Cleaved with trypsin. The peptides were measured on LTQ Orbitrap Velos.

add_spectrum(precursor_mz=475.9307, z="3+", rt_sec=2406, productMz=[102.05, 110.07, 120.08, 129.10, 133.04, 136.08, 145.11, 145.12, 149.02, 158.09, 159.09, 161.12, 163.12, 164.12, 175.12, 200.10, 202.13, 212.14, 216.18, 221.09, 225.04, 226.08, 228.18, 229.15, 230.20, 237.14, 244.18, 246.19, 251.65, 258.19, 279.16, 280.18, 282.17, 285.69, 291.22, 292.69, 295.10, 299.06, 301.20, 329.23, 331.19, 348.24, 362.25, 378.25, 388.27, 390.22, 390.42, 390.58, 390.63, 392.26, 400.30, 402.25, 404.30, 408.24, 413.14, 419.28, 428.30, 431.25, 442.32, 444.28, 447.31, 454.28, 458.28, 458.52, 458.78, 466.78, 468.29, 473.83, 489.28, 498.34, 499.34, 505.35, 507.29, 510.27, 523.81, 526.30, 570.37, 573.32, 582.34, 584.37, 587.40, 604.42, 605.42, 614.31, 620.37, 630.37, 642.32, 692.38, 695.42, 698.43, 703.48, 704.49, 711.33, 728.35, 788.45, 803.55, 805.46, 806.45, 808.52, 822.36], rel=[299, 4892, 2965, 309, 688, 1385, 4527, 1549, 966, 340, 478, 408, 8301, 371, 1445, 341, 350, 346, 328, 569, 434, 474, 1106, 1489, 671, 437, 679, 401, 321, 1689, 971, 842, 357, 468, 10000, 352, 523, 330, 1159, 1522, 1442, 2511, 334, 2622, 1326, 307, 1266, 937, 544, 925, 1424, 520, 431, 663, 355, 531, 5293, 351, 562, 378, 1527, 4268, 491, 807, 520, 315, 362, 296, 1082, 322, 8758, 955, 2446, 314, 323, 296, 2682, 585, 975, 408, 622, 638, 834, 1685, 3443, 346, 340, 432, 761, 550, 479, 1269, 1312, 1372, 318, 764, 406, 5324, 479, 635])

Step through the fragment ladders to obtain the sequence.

A precursor at m/z 475.9307 with charge 3+ means a neutral mass of 1424.770 Da.

y-ion series, C-terminus onward, starting at 19.018 (water plus a proton):
y1 291.22: +272.20 = K(+144.10)
y2 454.28: +163.06 = Y
y3 614.31: +160.03 = C(+57.02)
y4 728.35: +114.04 = N
What is left from the last y ion to MH+: 697.43 = a gap that this step does not resolve

b series, read from the N-terminus, starting from a proton (1.007):
b1 258.19: +257.18 = L/I with the terminal +144.10
b2 329.23: +71.04 = A
b3 428.30: +99.07 = V
b4 499.34: +71.04 = A
b5 570.37: +71.03 = A
b6 698.43: +128.06 = Q

With a calculated mass of 1424.769 Da, [iTRAQ4plex]-IAVAAQNC[Carbamidomethyl]YK[iTRAQ4plex] is the matched peptide. Telling L from I takes more than these masses.

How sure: confident
Matched peaks: 133.04 (immonium C(cam)) | 136.08 (immonium Y) | 145.11 (whole tag) | 230.20 (a1) | 258.19 (b1) | 291.22 (y1) | 329.23 (b2) | 400.30 (a3) | 428.30 (b3) | 454.28 (y2) | 499.34 (b4) | 570.37 (b5) | 614.31 (y3) | 698.43 (b6) | 711.33 (y4-NH3) | 728.35 (y4)